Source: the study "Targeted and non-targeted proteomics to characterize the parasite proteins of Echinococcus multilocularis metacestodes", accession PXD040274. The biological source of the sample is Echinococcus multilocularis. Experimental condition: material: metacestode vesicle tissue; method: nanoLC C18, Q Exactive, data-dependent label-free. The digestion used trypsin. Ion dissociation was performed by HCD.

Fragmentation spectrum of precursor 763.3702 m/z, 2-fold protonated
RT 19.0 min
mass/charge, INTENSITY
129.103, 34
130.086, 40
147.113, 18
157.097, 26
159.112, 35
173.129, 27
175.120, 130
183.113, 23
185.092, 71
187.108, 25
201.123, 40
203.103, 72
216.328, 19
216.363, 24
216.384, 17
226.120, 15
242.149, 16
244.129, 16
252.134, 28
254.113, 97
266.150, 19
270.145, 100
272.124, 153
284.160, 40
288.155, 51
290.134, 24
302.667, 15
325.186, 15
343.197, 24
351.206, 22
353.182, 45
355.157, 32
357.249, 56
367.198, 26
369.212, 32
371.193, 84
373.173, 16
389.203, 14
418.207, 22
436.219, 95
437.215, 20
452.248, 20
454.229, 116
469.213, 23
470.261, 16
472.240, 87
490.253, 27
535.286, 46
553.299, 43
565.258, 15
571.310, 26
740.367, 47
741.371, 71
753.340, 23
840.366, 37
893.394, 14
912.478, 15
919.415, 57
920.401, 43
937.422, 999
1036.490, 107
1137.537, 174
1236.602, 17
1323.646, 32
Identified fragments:
m/z 175.12: y1 +R
m/z 565.26: y5
m/z 753.34: y7 +ST
m/z 840.37: y8 +S
m/z 937.42: y9 +P
m/z 469.21: y9^2
m/z 1036.49: y10 +V
m/z 1137.54: y11 +T
m/z 1323.65: y13 +SV
m/z 203.10: b2 +TT
m/z 290.13: b3 +S
m/z 389.20: b4 +V
m/z 490.25: b5 +T
m/z 1236.60: b13
m/z 919.42: y9-H2O
m/z 920.40: y9-NH3
m/z 185.09: b2-H2O
m/z 272.12: b3-H2O
m/z 371.19: b4-H2O
m/z 472.24: b5-H2O
m/z 571.31: b6-H2O
m/z 159.11: internal SV-CO
m/z 173.13: internal VT-CO
m/z 183.11: internal VT-H2O
m/z 187.11: internal SV
m/z 201.12: internal VT
m/z 266.15: internal VPS-H2O
m/z 270.15: internal TSV-H2O
m/z 284.16: internal VPS
m/z 288.16: internal TSV
m/z 373.17: internal PSST
Sequences that fit:
* TTSVTVPSSTSSTDR (prob. 0.99)
Theoretical neutral mass: 1524.7267 Da
Explained intensity: 69%
Bond coverage: 10 of 14
Order not shown by the fragments: S9-T10, S11-T13